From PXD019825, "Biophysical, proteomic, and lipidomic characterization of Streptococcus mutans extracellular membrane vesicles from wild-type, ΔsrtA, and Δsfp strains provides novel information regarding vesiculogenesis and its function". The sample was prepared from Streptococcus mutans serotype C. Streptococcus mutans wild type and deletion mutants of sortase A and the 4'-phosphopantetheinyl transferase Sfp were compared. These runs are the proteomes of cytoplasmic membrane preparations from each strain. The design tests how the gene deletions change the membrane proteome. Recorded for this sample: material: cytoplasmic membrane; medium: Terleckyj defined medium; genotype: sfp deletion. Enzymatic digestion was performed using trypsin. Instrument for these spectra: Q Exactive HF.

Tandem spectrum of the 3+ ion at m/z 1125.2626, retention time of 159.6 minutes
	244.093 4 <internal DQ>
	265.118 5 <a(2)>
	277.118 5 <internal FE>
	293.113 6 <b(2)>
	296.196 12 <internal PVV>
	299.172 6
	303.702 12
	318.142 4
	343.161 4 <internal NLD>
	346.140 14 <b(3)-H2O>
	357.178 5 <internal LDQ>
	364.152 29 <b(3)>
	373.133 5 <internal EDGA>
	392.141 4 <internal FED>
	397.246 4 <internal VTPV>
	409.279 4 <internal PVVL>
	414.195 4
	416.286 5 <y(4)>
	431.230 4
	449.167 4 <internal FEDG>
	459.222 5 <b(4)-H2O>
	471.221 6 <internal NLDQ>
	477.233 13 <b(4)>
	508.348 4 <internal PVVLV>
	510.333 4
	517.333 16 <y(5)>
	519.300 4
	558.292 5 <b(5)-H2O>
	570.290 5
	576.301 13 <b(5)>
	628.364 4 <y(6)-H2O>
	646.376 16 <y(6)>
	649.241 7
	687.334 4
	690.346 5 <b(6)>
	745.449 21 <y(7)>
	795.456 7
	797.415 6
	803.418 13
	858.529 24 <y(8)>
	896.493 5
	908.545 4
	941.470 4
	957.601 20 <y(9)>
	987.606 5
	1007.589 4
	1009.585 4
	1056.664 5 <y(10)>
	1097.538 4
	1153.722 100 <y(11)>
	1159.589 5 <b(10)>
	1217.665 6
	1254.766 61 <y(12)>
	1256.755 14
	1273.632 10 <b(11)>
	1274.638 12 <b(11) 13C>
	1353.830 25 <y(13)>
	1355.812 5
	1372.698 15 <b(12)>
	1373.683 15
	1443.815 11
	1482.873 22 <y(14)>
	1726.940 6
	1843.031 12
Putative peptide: EYALVNLDQLNVFEDGAEVTPVVLVETGIVK
ID confidence: 0.99
PTMs: none | Elemental formula: C153H245N35O50 | Monoisotopic mass: 3372.7705 Da | Precursor mass error: -1.3 ppm | Matched intensity: 74% | Backbone bonds with an ion: 19 of 30 | Organism: Streptococcus mutans | Residues whose order the peaks leave open: E1-Y2, L7-L10, F13-A17, G28-K31